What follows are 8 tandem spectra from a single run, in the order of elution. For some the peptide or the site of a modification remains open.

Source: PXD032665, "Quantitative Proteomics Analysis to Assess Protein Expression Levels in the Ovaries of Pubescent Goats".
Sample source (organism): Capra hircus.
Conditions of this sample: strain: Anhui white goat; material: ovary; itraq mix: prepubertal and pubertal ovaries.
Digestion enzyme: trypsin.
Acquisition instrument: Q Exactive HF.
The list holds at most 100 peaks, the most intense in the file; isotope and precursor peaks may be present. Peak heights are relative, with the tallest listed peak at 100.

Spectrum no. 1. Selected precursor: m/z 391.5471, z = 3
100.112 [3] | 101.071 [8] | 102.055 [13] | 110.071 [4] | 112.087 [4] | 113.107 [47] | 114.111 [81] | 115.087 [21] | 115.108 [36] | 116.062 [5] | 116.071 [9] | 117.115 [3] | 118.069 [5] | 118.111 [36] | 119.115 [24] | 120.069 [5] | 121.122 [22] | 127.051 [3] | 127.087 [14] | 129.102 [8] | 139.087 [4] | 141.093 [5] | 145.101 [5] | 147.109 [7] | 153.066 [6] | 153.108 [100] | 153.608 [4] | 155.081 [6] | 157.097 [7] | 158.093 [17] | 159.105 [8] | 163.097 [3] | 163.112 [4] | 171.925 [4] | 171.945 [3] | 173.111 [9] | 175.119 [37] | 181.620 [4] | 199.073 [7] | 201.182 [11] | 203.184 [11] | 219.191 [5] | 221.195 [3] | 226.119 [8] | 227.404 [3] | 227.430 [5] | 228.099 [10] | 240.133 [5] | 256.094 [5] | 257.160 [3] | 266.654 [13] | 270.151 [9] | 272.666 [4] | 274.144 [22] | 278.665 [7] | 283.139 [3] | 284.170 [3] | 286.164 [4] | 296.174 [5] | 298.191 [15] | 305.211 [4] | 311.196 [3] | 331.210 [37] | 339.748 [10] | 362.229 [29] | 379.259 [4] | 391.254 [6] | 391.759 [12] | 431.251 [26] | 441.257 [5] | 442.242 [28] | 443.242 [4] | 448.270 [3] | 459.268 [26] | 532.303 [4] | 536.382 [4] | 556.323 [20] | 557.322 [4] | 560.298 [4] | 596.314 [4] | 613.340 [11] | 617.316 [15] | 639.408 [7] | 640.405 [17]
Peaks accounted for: 175.119: y1 +R, 331.210: y3 +GV, 459.268: y4 +Q, 556.323: y5 +P, 278.665: y5^2+, 613.340: y6 +G, 362.229: b1 +(itraq8)-G, 431.251: b2 +S(-h2o), 560.298: b3 +E, 617.316: b4 +G, 158.093: y1-NH3, 257.160: y2-NH3, 441.257: y4-H2O, 442.242: y4-NH3, 270.151: y5-NH3^2+, 596.314: y6-NH3, 532.303: a3, 256.094: internal S(-h2o)EG, 283.139: internal GPQ, 101.071: Imm-Q, 102.055: Imm-E, 112.087: Imm-R-NH3, 305.211: intact tag, 113.107: reporter, 114.111: reporter, 115.108: reporter, 117.115: reporter, 118.111: reporter, 119.115: reporter, 121.122: reporter, 443.242: y4-NH3 isotope, 557.322: y5 isotope
First choice: (itraq8)-GS(-h2o)EGPQGVR
Confidence: medium, 80%
Other possibilities: (itraq8)-GSE(-h2o)GPQGVR (very low, 10%)

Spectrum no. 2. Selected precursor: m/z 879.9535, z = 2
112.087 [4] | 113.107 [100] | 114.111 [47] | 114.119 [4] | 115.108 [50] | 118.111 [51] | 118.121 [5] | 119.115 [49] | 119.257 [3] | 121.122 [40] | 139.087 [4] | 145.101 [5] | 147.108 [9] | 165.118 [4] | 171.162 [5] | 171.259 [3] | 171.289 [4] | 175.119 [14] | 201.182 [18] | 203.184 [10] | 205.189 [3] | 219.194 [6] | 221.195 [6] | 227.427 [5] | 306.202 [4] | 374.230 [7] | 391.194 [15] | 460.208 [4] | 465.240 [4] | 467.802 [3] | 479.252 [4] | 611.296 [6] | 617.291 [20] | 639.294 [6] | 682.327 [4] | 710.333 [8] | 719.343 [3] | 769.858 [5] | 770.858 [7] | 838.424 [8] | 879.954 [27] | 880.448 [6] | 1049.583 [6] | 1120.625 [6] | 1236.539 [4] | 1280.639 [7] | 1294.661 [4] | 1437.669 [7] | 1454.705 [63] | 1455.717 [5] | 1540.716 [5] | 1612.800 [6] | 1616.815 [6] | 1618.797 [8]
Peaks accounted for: 175.119: y1 +R, 391.194: y3 +SE, 617.291: y5 +PE, 1049.583: y6 +K(itraq8), 1120.625: y7 +A, 1280.639: y8 +C(cam), 479.252: b1 +(itraq8)-C(pam), 639.294: b2 +C(cam), 710.333: b3 +A, 611.296: a2, 682.327: a3, 879.954: parent^2+, 112.087: Imm-R-NH3, 113.107: reporter, 114.111: reporter, 114.119: reporter, 115.108: reporter, 118.111: reporter, 118.121: reporter, 119.115: reporter, 121.122: reporter, 880.448: parent^2+ isotope
First choice: (itraq8)-C(pam)C(cam)AK(itraq8)PESER
Confidence: fairly high, 90%
Other possibilities: none in contention

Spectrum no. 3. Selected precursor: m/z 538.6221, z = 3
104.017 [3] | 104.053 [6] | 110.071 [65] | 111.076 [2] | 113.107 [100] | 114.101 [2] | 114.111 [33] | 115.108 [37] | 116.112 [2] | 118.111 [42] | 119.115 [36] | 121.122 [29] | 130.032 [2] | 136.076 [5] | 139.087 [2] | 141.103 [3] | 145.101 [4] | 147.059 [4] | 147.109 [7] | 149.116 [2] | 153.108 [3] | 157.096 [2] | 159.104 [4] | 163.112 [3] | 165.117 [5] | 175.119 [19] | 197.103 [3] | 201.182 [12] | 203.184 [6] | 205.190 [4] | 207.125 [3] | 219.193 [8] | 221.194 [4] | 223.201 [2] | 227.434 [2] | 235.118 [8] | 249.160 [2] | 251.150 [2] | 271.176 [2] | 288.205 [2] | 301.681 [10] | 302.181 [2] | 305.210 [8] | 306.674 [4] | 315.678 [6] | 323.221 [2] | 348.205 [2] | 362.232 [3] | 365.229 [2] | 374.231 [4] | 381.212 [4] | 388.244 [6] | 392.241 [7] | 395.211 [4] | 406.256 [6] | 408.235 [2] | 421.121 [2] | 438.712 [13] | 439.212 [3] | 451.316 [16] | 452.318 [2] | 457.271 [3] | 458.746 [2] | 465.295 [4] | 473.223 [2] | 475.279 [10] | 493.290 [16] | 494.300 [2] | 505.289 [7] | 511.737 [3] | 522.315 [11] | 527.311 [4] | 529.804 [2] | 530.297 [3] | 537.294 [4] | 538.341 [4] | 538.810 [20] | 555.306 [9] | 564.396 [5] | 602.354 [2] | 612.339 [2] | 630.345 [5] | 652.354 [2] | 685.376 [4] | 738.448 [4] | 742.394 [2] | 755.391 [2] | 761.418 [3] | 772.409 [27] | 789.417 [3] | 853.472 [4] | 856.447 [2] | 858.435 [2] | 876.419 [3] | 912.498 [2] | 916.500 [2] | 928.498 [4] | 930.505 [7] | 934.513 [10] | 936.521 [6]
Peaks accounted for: 451.316: y1 +K(itraq8), 564.396: y2 +I, 738.448: y3 +C(pam), 853.472: y4 +D, 406.256: b1 +(itraq8)-T, 493.290: b2 +S, 630.345: b3 +H, 315.678: b3^2+, 876.419: b5 +MD, 438.712: b5^2+, 475.279: b2-H2O, 612.339: b3-H2O, 306.674: b3-H2O^2+, 465.295: a2, 602.354: a3, 421.121: internal MDC(pam), 104.053: Imm-M, 110.071: Imm-H, 305.210: intact tag, 113.107: reporter, 114.111: reporter, 115.108: reporter, 116.112: reporter, 118.111: reporter, 119.115: reporter, 121.122: reporter, 111.076: Imm-H isotope, 439.212: b5^2+ isotope, 452.318: y1 isotope
First choice: (itraq8)-TSHMDC(pam)IK(itraq8)
Confidence: fairly high, 90%
Other possibilities: none in contention

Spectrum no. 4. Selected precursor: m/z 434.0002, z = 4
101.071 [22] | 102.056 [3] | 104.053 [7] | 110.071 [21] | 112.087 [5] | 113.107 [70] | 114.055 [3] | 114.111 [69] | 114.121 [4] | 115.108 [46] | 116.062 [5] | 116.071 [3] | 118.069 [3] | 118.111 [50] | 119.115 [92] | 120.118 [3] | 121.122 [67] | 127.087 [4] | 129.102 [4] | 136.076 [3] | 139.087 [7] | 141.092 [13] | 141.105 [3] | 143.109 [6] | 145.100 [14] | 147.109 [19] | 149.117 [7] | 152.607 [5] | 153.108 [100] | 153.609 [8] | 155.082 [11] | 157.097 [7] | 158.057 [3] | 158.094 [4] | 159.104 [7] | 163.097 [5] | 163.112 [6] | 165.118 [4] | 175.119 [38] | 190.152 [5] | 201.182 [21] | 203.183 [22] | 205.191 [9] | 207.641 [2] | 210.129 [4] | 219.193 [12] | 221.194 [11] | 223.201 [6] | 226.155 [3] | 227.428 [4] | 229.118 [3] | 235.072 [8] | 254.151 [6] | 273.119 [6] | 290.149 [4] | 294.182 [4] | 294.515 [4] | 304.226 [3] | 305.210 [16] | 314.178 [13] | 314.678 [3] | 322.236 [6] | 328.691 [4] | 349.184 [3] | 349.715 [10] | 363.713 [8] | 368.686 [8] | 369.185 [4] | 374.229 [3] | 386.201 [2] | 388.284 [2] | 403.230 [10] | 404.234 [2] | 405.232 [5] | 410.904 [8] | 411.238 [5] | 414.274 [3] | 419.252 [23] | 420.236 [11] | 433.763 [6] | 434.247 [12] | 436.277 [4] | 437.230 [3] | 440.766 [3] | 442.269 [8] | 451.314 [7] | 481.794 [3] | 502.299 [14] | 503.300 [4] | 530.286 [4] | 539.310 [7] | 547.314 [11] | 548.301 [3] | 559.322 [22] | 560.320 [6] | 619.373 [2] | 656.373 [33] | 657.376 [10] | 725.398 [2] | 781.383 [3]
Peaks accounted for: 175.119: y1 +R, 290.149: y2 +D, 403.230: y3 +L, 502.299: y4 +V, 559.322: y5 +G, 656.373: y6 +P, 328.691: y6^2+, 386.201: y7^2+ +D, 419.252: b1 +(itraq8)-N, 530.286: b2 +Q(-nh3), 481.794: b3^2+ +K(itraq8), 539.310: b4^2+ +D, 158.094: y1-NH3, 273.119: y2-NH3, 254.151: internal PGV, 112.087: Imm-R-NH3, 305.210: intact tag, 113.107: reporter, 114.111: reporter, 114.121: reporter, 115.108: reporter, 118.111: reporter, 119.115: reporter, 120.118: reporter, 121.122: reporter, 404.234: y3 isotope, 503.300: y4 isotope, 657.376: y6 isotope
First choice: (itraq8)-NQ(-nh3)K(itraq8)DPGVLDR
Confidence: low, 60%
Other possibilities: (itraq8)-N(-nh3)QK(itraq8)DPGVLDR (very low, 10%); something unlisted (very low, 30%)

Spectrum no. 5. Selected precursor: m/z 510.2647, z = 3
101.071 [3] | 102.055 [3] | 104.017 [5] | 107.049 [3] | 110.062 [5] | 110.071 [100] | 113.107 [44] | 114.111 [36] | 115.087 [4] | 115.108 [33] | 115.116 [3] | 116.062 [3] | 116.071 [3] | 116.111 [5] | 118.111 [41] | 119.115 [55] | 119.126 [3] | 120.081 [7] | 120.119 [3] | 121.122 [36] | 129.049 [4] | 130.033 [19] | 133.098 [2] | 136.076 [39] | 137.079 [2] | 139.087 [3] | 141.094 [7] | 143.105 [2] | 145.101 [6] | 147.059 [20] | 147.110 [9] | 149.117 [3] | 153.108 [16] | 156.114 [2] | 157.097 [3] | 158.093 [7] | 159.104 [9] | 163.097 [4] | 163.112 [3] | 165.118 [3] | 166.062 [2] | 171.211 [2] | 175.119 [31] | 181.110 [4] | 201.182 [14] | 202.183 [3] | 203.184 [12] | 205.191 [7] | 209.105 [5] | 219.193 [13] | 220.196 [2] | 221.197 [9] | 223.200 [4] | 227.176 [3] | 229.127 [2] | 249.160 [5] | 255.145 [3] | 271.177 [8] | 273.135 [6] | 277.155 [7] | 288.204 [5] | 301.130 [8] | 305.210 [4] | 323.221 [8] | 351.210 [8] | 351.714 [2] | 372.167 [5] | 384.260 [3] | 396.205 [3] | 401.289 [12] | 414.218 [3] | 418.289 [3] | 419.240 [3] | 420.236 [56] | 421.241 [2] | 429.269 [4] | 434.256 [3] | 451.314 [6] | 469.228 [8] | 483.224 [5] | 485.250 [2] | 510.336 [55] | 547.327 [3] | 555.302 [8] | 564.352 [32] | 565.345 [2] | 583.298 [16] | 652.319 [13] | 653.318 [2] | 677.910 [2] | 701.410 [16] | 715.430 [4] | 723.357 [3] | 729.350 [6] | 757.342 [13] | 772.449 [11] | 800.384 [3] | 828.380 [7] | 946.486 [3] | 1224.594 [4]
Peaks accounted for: 175.119: y1 +R, 288.204: y2 +I, 401.289: y3 +L, 564.352: y4 +Y, 701.410: y5 +H, 351.210: y5^2+, 772.449: y6 +A, 946.486: y7 +C(pam), 420.236: b1 +(itraq8)-D, 583.298: b2 +Y, 757.342: b3 +C(pam), 828.380: b4 +A, 483.224: b5^2+ +H, 158.093: y1-NH3, 271.177: y2-NH3, 384.260: y3-NH3, 547.327: y4-NH3, 555.302: a2, 729.350: a3, 181.110: internal AH-CO, 209.105: internal AH, 227.176: internal LI, 249.160: internal YL-CO, 273.135: internal HY-CO, 277.155: internal YL, 301.130: internal HY, 372.167: internal AHY, 414.218: internal HYL, 485.250: internal AHYL, 110.071: Imm-H, 136.076: Imm-Y, 113.107: reporter, 114.111: reporter, 115.108: reporter, 115.116: reporter, 116.111: reporter, 118.111: reporter, 119.115: reporter, 120.119: reporter, 121.122: reporter, 137.079: Imm-Y isotope, 351.714: y5^2+ isotope, 421.241: b1 isotope
First choice: (itraq8)-DYC(pam)AHYLIR
Confidence: fairly high, 90%
Other possibilities: none in contention

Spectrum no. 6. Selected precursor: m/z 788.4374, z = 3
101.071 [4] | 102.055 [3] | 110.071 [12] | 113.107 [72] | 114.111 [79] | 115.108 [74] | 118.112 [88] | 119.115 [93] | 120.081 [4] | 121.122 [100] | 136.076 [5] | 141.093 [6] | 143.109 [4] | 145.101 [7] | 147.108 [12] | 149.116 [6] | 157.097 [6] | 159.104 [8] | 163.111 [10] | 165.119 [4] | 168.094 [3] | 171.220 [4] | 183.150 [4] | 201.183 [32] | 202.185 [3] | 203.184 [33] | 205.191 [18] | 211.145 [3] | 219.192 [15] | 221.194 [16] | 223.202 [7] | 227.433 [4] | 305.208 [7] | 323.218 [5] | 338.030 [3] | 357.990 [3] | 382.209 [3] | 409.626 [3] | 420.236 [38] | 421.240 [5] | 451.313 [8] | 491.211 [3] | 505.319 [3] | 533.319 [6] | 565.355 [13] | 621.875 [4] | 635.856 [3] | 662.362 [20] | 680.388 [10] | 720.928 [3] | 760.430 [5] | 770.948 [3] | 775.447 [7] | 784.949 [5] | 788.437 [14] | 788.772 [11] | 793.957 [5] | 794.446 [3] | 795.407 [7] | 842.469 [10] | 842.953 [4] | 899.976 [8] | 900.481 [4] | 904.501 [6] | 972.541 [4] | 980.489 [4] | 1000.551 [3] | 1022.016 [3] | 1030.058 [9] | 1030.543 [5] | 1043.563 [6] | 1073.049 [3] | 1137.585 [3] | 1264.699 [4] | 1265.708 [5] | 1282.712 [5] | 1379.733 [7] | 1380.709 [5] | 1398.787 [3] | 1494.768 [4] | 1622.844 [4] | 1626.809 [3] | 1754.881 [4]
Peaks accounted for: 451.313: y1 +K(itraq8), 565.355: y2 +N, 680.388: y3 +D, 795.407: y4 +N(deam), 980.489: y6 +GQ, 972.541: y14^2+, 420.236: b1 +(itraq8)-D, 533.319: b2 +L, 662.362: b3 +E, 775.447: b4 +I, 904.501: b5 +E, 635.856: b8^2+ +RPI, 720.928: b10^2+ +LG, 784.949: b11^2+ +Q, 842.469: b12^2+ +N(deam), 899.976: b13^2+ +D, 842.953: y12-NH3^2+, 1043.563: b6-NH3, 505.319: a2, 788.437: parent^3+, 101.071: Imm-Q, 102.055: Imm-E, 113.107: reporter, 114.111: reporter, 115.108: reporter, 118.112: reporter, 119.115: reporter, 121.122: reporter, 421.240: b1 isotope, 788.772: parent^3+ isotope, 900.481: b13^2+ isotope
First choice: (itraq8)-DLEIERPILGQN(deam)DNK(itraq8)
Confidence: high, 99%
Other possibilities: none in contention

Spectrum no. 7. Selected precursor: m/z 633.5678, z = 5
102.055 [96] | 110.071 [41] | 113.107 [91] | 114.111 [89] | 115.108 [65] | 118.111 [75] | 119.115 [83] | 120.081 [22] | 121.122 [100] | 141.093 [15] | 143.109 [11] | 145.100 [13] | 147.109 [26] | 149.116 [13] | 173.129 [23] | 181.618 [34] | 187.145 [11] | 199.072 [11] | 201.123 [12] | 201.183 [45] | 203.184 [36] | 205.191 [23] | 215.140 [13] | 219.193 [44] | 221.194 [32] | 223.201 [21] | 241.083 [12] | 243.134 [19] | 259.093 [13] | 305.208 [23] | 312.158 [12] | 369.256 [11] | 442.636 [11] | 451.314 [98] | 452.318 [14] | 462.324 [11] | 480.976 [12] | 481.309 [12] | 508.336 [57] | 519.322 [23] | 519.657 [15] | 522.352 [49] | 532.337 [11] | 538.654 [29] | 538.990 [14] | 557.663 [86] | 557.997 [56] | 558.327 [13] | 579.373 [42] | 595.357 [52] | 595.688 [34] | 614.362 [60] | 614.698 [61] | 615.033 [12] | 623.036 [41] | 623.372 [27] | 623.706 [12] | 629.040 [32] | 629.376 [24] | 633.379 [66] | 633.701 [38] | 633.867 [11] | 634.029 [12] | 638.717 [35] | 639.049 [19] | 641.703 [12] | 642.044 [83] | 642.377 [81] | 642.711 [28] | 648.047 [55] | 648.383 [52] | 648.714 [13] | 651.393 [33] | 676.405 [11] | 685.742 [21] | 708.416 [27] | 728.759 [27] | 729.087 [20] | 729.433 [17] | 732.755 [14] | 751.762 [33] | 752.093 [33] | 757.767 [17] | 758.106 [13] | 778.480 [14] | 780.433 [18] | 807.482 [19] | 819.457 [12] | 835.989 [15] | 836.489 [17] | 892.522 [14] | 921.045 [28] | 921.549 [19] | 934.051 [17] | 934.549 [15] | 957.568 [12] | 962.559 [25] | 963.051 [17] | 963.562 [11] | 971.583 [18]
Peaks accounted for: 451.314: y1 +K(itraq8), 522.352: y2 +A, 651.393: y3 +E, 780.433: y4 +E, 369.256: b1^2+ +(itraq8)-K(itraq8), 480.976: b4^3+ +K(itraq8)VD(cam), 778.480: b5^2+ +D, 519.322: b5^3+, 835.989: b6^2+ +D, 557.663: b6^3+, 892.522: b7^2+ +L, 595.357: b7^3+, 921.045: b8^2+ +G, 614.362: b8^3+, 971.583: b9^2+ +T, 648.047: b9^3+, 685.742: b10^3+ +I, 728.759: b11^3+ +E, 757.767: b12^3+ +S, 102.055: Imm-E, 113.107: reporter, 114.111: reporter, 115.108: reporter, 118.111: reporter, 119.115: reporter, 121.122: reporter, 452.318: y1 isotope, 481.309: b4^3+ isotope, 519.657: b5^3+ isotope, 557.997: b6^3+ isotope, 558.327: b6^3+ 2nd isotope, 595.688: b7^3+ isotope, 614.698: b8^3+ isotope, 615.033: b8^3+ 2nd isotope, 648.383: b9^3+ isotope, 648.714: b9^3+ 2nd isotope, 729.087: b11^3+ isotope, 758.106: b12^3+ isotope, 836.489: b6^2+ isotope, 921.549: b8^2+ isotope
First choice: (itraq8)-K(itraq8)K(itraq8)VD(cam)DDLGTIESLEEAK(itraq8)
Confidence: low, 45%
Other possibilities: (itraq8)-K(itraq8)K(itraq8)VDD(cam)DLGTIESLEEAK(itraq8) (very low, 25%); something unlisted (very low, 30%)

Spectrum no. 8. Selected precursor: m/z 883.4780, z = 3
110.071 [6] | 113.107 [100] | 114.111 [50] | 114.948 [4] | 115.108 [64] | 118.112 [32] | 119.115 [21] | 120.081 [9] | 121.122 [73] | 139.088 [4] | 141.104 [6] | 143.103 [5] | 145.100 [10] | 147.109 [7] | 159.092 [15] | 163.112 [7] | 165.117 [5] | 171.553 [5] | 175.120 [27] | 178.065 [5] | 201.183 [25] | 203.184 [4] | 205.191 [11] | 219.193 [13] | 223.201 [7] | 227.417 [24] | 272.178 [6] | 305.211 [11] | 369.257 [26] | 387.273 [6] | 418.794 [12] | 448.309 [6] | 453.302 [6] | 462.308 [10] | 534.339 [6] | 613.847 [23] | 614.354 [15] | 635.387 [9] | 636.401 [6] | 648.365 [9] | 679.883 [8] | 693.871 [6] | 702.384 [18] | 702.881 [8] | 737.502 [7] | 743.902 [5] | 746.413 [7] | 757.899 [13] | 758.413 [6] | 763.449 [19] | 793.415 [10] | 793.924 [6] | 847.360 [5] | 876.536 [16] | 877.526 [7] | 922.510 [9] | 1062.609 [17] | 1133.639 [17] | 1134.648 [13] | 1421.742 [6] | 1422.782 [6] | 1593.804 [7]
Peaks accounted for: 175.120: y1 +R, 387.273: y3 +LV, 534.339: y4 +F, 635.387: y5 +T, 763.449: y6 +Q, 876.536: y7 +L, 1062.609: y8 +W, 1133.639: y9 +A, 1421.742: y11 +C(cam)Q, 1593.804: y13 +GD, 737.502: b1 +(itraq8)-K(itraq8), 369.257: b1^2+, 418.794: b2^2+ +V, 462.308: b3^2+ +S, 613.847: b6^2+ +MGD, 693.871: b7^2+ +C(cam), 757.899: b8^2+ +Q, 793.415: b9^2+ +A, 746.413: y6-NH3, 453.302: b3-H2O^2+, 159.092: Imm-W, 305.211: intact tag, 113.107: reporter, 114.111: reporter, 115.108: reporter, 118.112: reporter, 119.115: reporter, 121.122: reporter, 614.354: b6^2+ isotope, 793.924: b9^2+ isotope, 1134.648: y9 isotope
First choice: (itraq8)-K(itraq8)VSMGDC(cam)QAWLQTFLVR as its M+1 isotope
Confidence: high, 99%
Other possibilities: none in contention